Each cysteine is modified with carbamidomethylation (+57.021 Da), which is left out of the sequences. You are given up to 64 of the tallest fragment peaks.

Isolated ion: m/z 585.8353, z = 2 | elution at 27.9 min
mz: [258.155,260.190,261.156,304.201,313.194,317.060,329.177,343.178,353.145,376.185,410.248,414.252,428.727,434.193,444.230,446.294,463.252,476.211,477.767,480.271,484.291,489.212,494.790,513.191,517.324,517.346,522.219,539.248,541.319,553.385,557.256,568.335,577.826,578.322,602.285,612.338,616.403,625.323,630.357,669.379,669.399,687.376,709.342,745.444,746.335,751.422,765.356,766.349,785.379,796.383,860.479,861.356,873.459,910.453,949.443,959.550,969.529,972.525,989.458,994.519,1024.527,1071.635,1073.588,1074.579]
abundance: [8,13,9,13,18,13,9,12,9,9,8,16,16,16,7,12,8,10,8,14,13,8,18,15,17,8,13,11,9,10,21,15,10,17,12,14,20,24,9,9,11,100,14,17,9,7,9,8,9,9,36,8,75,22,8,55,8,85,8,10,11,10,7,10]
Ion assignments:
* 630.357 = y6+
* 687.376 = y7+ +G
* 873.459 = y8+ +W
* 972.525 = y9+ +V
* 484.291 = b4+
* 541.319 = b5+ +G
* 477.767 = y9-H2O++
* 343.178 = int(VWG)
Leading candidate: VVVWGTGSPLR (confidence 90%)
Modified residues: none
Formula: C54H87N15O14
Theoretical neutral mass: 1169.6557 Da
Explained intensity: 30%
Bond coverage: 4 of 10
Precursor neutral mass: 1169.656 Da
Order taken from the database: T6-R11

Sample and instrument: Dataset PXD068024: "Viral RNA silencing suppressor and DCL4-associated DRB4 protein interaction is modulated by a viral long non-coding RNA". The sample comes from Nicotiana benthamiana. Sample details: material: leaf; treatment: TurboID-EYFP-p14 (bait); extract: streptavidin enrichment of biotinylated proteins; dose: 200 µM biotin; time: 40 h post-infiltration plus 6 h biotin; method: timsTOF Pro 2, DDA. The protease used was trypsin.